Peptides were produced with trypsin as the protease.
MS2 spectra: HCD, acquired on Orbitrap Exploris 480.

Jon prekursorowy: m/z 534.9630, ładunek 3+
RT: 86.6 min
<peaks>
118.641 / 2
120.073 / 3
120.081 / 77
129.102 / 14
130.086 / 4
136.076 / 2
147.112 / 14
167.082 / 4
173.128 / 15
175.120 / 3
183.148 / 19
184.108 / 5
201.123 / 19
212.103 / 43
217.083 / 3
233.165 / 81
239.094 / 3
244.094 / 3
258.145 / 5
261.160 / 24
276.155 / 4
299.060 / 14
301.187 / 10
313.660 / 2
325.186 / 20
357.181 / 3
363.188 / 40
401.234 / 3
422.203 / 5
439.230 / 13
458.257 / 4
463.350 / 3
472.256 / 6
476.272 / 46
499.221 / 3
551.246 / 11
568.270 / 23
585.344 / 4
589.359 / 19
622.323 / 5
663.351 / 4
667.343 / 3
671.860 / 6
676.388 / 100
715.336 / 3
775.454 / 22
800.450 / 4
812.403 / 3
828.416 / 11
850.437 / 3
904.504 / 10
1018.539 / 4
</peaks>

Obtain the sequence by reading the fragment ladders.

The precursor has m/z 534.9630 and charge 3+, which gives a neutral mass of 1601.867 Da.

y series, read from the C-terminus, beginning at water plus a proton (19.018):
y1 147.112: +128.094 = K
y2 276.155: +129.043 = E
y3 363.188: +87.033 = S
y4 476.272: +113.084 = L/I
y5 589.359: +113.087 = L/I
y6 676.388: +87.029 = S
y7 775.454: +99.066 = V
y8 904.504: +129.050 = E
y9 1018.539: +114.035 = N
Gap from the last y ion to MH+: 584.34 = an unread stretch

Here is the b series, read from the N-terminus and starting from a proton (1.007):
b2 261.160: +260.153 = a gap that fits F + L/I (order open)
b4 472.256: +211.096 = a gap that fits N + P (order open)
b5 585.344: +113.088 = L/I
b7 828.416: +243.072 = a gap that fits D + Q, or E + N (order open)

What the steps support is [260.153 Da][211.096 Da]LNEVSLLSEK; they leave the rest open. L = Leu or Ile.

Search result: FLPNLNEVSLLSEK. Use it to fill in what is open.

Gap 260.153 -> FL (260.152)
Gap 211.096 -> PN (211.096)
Its calculated mass is 1601.866 Da, and the precursor gives 1601.867.

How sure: 0.99
Fragment assignments: 147.112 = y1, 276.155 = y2, 363.188 = y3, 476.272 = y4, 589.359 = y5, 676.388 = y6, 775.454 = y7, 904.504 = y8, 1018.539 = y9, 671.860 = y12^2, 261.160 = b2, 472.256 = b4, 585.344 = b5, 828.416 = b7, 129.102 = y1-H2O, 130.086 = y1-NH3, 258.145 = y2-H2O, 458.257 = y4-H2O, 663.351 = y12-NH3^2, 233.165 = a2, 173.128 = int(SL-CO), 184.108 = int(PN-CO), 201.123 = int(SL), 212.103 = int(PN), 217.083 = int(SE), 244.094 = int(NE), 325.186 = int(LPN), 439.230 = int(PNLN), 568.270 = int(PNLNE), 667.343 = int(PNLNEV), 120.081 = imm F